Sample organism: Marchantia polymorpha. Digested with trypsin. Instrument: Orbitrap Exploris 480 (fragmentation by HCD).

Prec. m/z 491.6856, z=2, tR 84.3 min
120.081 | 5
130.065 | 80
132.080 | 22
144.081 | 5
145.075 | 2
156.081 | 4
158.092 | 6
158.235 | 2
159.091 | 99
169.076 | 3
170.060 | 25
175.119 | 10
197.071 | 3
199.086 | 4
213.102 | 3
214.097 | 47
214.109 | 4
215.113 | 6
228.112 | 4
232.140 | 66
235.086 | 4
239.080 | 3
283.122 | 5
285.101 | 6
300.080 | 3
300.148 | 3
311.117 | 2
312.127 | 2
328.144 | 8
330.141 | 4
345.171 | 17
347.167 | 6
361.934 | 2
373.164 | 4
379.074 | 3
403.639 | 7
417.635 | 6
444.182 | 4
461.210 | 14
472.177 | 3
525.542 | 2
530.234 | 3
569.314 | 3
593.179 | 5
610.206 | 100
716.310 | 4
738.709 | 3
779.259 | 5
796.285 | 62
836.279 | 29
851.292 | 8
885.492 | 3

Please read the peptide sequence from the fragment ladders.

The neutral mass is 981.357 Da for the 2+ precursor at m/z 491.6856.

y ladder from the C-terminus, baseline water + proton = 19.018:
y1 175.119: +156.101 = R
y2 232.140: +57.021 = G
y3 347.167: +115.027 = D
y4 461.210: +114.043 = N
y5 610.206: +148.996 = C(+45.99)
y6 796.285: +186.079 = W
The whole peptide (MH+) lies 186.08 above the last y ion, matching W

The matched sequence, WWC(mmts)NDGR, has a theoretical mass of 981.359 Da.

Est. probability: 0.99
Marked peaks: 175.119 -> y1, 232.140 -> y2, 347.167 -> y3, 461.210 -> y4, 610.206 -> y5, 796.285 -> y6, 373.164 -> b2, 158.092 -> y1-NH3, 215.113 -> y2-NH3, 330.141 -> y3-NH3, 444.182 -> y4-NH3, 593.179 -> y5-NH3, 779.259 -> y6-NH3, 345.171 -> a2, 379.074 -> int. C(mmts)ND, 159.091 -> W immonium